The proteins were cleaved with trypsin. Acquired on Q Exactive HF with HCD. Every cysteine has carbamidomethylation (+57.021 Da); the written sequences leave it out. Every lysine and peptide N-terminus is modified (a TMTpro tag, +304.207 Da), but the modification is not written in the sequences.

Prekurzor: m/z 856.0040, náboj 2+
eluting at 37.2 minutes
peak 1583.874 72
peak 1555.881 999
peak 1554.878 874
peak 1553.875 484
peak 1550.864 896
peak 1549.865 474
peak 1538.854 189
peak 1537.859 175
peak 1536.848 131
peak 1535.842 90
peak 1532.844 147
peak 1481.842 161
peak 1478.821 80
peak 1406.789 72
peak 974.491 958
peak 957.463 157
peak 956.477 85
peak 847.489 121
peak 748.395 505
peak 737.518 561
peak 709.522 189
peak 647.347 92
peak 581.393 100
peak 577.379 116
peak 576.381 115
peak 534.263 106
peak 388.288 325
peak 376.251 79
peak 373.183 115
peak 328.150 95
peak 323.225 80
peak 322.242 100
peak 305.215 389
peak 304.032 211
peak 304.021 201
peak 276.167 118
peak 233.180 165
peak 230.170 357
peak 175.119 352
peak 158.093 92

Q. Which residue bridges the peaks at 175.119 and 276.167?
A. That is a gap of 101.048, so it matches threonine (T) (residue mass 101.048).

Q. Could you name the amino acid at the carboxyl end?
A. R, that is, arginine.

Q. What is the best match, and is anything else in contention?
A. KPETLGSNTR
Conf.: 99%
Runners-up: none in contention

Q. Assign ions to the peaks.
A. 158.093 = y1-NH3; 175.119 = y1; 276.167 = y2; 305.215 = intact tag; 328.150 = int PET; 373.183 = y3-NH3; 534.263 = y5; 647.347 = y6; 709.522 = a1; 737.518 = b1; 748.395 = y7; 847.489 = p-NH3^2+; 956.477 = y9-H2O; 957.463 = y9-NH3; 974.491 = y9

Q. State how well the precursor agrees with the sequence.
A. Error +0.8 ppm vs. calculated m/z 856.0033.

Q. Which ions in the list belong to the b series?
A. b1.

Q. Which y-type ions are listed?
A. y1, y2, y5, y6, y7 and y9.